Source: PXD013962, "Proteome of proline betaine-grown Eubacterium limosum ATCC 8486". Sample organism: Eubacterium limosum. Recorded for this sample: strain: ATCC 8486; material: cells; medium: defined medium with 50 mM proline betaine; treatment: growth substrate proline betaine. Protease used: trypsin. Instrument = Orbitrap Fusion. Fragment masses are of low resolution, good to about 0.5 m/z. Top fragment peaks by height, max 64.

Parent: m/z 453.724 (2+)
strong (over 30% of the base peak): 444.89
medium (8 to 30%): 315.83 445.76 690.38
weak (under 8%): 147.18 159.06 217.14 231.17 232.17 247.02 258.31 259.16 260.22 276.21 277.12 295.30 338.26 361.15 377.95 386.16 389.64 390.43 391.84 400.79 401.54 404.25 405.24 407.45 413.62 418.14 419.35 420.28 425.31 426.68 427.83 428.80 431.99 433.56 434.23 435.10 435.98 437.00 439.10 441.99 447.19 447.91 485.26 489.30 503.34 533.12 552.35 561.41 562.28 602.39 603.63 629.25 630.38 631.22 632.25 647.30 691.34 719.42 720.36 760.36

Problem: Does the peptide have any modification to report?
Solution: No modification to report.

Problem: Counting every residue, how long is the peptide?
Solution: 8 amino acid residues.

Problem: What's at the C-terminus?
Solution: That is lysine (K).

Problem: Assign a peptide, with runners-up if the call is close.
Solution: TDSDIDLK 90%

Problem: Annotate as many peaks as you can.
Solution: 444.89 parent-H2O^2+, 690.38 y_6, 217.14 b_2, 260.22 y_2, 691.34 y_6 iso1, 647.30 b_6

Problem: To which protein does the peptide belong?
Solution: Nucleotidyltransferase family protein (B2M23_05100, A0AAC9QSW5), residues 36 to 43.

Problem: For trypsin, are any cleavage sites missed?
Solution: Missed sites: 0.